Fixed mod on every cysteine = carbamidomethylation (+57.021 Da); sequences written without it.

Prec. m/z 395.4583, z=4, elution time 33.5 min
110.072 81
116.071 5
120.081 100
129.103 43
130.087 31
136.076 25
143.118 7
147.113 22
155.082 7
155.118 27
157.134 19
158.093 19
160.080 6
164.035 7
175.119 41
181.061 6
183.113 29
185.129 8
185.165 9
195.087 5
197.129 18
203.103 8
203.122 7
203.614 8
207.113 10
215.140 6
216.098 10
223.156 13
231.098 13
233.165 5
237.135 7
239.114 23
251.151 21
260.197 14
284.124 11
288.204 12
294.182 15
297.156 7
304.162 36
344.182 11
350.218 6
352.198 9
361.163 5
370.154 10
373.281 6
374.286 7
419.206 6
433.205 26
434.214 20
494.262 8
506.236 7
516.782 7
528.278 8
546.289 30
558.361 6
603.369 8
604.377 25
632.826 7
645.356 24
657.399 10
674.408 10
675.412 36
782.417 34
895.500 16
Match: SQVMTHLHVIEER
Probability correct: 0.99
Modifications: none; Molecular formula: C67H111N21O21S; Precursor mass error: +3.6 ppm; Bond coverage: 10 of 12
Peak identities:
110.072: immonium H
175.119: y1
304.162: y2
782.417: y6
546.289: y4
433.205: y3
645.356: y5
158.093: y1-NH3
895.500: y7
370.154: int(MTH)
216.098: b2
352.198: int(THL)
528.278: y4-H2O
632.826: y10++
516.782: y8++
297.156: b3-H2O
350.218: int(LHV)

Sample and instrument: The sample analysed here came from Homo sapiens. The study asks how knockdown of the Rho GTPase-activating protein srGAP1 changes the proteins secreted by MDA-MB-231 breast cancer cells, in relation to metastasis. Conditioned media from control and srGAP1 shRNA knockdown cells were compared by label-free proteomics, with three biological replicates each measured in technical duplicate. Conditions of this sample: strain: MDA-MB-231; material: conditioned medium (secretome); health: breast cancer; time: 48 h conditioning. Proteins were digested with trypsin. Spectra were acquired on Q Exactive HF.